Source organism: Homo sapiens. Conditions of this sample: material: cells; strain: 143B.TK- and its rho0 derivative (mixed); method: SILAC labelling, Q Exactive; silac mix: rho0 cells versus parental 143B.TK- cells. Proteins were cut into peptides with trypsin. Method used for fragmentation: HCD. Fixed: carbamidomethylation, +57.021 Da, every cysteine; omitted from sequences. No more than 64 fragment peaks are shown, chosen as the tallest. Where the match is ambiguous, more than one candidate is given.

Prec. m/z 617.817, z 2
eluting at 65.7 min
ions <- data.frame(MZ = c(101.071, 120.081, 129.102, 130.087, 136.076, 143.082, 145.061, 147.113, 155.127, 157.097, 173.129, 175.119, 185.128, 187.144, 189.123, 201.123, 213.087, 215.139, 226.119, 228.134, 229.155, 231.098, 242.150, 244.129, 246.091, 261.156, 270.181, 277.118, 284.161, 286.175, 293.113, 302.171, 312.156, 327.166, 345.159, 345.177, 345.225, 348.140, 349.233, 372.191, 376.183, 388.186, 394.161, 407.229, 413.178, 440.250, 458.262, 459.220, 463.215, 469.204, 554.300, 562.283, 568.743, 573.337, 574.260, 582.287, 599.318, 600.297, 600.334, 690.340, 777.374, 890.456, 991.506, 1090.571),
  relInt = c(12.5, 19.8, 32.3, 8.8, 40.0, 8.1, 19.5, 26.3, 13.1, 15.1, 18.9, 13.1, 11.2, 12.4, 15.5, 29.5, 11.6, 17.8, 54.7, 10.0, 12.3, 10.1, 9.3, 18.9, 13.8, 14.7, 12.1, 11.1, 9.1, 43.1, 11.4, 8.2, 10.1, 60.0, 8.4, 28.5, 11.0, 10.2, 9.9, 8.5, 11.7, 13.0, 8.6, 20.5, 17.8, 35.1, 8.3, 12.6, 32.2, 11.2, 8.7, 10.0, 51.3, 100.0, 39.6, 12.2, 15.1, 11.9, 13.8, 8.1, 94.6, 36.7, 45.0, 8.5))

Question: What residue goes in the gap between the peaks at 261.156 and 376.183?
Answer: The residue mass of aspartate (D) is 115.027, which matches the gap of 115.027.

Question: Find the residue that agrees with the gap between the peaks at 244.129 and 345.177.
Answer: The gap equals 101.048 and corresponds to threonine (T), which has a residue mass of 101.048.

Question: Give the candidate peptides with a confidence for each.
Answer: (+43.01)-TVTISQVSDNK
Reliability: near certain
Competing matches: none

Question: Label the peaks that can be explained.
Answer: y1 at 147.11; y2 at 261.16; y3 at 376.18; y4 at 463.22; y5 at 562.28; y6 at 690.34; y7 at 777.37; y8 at 890.46; y9 at 991.51; y10 at 1090.57; b1 at 145.06; b2 at 244.13; b3 at 345.18; b4 at 458.26; y1-18 at 129.10; y1-17 at 130.09; b2-18 at 226.12; b3-18 at 327.17; b4-18 at 440.25; TIS-18 internal at 284.16; TIS internal at 302.17; imm Q at 101.07

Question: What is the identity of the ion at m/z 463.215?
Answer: What appears at m/z 463.215 is y4, namely the last 4 residues (SDNK), charge 1+.

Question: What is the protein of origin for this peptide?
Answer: SH3 domain-containing kinase-binding protein 1 (SH3KBP1, Q96B97), residues 536 to 546.